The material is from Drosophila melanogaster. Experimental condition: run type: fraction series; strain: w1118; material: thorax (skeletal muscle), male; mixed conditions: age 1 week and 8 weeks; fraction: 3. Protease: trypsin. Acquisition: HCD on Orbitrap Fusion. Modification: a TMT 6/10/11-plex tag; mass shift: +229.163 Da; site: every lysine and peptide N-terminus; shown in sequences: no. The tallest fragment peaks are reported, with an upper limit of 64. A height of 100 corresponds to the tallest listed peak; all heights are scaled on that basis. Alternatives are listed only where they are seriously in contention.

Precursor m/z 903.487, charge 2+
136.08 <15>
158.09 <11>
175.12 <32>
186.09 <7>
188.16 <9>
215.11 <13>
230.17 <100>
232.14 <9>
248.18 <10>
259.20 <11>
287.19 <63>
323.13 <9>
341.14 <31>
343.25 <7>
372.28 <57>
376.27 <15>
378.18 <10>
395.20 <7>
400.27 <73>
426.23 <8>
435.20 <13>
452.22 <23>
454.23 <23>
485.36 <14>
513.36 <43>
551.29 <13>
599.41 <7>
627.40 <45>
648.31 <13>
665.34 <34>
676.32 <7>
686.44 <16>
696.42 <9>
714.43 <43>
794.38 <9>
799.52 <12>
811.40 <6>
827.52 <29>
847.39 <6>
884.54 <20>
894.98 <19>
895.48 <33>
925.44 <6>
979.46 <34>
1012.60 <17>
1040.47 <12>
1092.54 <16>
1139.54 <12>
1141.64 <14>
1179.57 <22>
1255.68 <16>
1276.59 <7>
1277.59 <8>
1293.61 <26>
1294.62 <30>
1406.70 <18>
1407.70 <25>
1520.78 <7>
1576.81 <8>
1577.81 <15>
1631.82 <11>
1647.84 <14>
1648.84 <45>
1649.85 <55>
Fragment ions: cleaved tag = 230.17; b2 = 400.27; b1 = 287.19; a2 = 372.28; b4 = 627.40; b5 = 714.43; b3 = 513.36; y6 = 665.34; y9 = 979.46; p-NH3^2 iso1 = 895.48; y1 = 175.12; y12 iso1 = 1294.62; b6 = 827.52; y12 = 1293.61; y13 iso1 = 1407.70; y4 = 452.22; y11 = 1179.57; b7 = 884.54; p-NH3^2 = 894.98; y13 = 1406.70; b8 = 1012.60; a5 = 686.44; y10 = 1092.54; b10 = 1255.68; Y immonium = 136.08; a3 = 485.36; b9 = 1141.64; y5 = 551.29; y6-NH3 = 648.31; y4-NH3 = 435.20; y2-NH3 = 215.11; a6 = 799.52; a1 = 259.20; y1-NH3 = 158.09; y3-NH3 = 378.18; y2 = 232.14; y7 = 794.38; b5-H2O = 696.42; y12-NH3 iso1 = 1277.59; a4 = 599.41; y12-NH3 = 1276.59; y3 = 395.20; int. GQ = 186.09
Candidate sequences:
1. GLLNSLGQENVGYGR (99%)
PTMs: only the fixed ones
Monoisotopic mass: 1804.9635 Da
Explained intensity: 77%
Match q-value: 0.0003
Species: Drosophila melanogaster
Measured neutral mass: 1804.959 Da
Residues the ladder does not order: none